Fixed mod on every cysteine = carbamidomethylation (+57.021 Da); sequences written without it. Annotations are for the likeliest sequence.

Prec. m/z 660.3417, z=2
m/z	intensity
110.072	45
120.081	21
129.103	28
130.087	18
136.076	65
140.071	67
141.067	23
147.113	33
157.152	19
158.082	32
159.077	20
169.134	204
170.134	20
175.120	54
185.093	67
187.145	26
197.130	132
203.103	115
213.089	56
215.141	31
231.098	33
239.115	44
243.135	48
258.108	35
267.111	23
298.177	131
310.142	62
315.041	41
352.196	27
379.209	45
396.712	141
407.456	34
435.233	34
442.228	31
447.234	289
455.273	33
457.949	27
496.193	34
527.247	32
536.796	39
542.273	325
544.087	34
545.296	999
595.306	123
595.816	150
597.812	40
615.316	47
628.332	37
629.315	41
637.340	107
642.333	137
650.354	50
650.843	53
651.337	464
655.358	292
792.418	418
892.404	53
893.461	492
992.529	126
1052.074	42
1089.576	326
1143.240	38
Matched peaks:
y1	175.120
y3	379.209
y4	542.273
y5	655.358
y6	792.418
y6^2	396.712
y7	893.461
y7^2	447.234
y8	992.529
y9	1089.576
y9^2	545.296
y10^2	595.816
b2	231.098
b2-H2O	213.089
b3-H2O	310.142
a2	203.103
prec-H2O^2	651.337
internal PV-CO	169.134
internal PV	197.130
internal TH	239.115
internal TPV	298.177
internal THL	352.196
internal PVTH	435.233
imm H	110.072
imm F	120.081
imm Y	136.076
Possible sequences:
1) ETPVTHLYFGR, probability 0.99
Modifications: none; Chemical formula: C61H90N16O17; Protein match: Putative F-box/LRR-repeat protein 21 (FBXL21P, Q9UKT6); Position in protein: 313-323; Taxon: Homo sapiens; Neutral mass: 1318.669 Da; Order not fixed by the main ion series: F9-G10

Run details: The sample was prepared from Homo sapiens. Fragment ions were generated by HCD.